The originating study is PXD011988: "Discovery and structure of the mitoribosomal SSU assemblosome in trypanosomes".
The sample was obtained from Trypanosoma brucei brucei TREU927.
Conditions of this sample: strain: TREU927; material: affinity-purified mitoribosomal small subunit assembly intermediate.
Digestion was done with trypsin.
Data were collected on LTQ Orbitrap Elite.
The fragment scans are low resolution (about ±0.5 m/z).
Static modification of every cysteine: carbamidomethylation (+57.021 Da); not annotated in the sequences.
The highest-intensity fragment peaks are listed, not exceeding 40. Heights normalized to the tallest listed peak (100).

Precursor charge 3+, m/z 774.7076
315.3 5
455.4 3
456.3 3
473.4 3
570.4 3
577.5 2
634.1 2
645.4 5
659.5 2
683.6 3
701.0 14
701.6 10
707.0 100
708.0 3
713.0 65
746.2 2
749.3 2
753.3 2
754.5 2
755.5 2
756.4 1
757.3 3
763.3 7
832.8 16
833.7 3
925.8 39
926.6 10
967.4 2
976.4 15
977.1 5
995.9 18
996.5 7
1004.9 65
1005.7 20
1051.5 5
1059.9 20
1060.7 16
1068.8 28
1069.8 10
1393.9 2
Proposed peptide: SVQGTWNPWLWNYETERR - probable
Calculated mass: 2321.0978 Da
Mass error: +1.4 ppm
Share of listed intensity explained: 70%
Bond coverage: 6 of 17
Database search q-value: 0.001
Source protein: Large ribosomal subunit protein mL43 (Tb04.3I12.430, Q583E5)
Location: 108-125
Organism: Trypanosoma brucei
Annotation: 315.3 [b3]; 473.4 [b5]; 707.0 [y16-18(3+) or y16-17(3+)]; 713.0 [y16(3+)]; 832.8 [y12(2+)]; 925.8 [y13(2+)]; 976.4 [y14(2+)]; 996.5 [b16(2+)]; 1004.9 [y15(2+)]; 1059.9 [y16-18(2+) or y16-17(2+)]; 1068.8 [y16(2+)]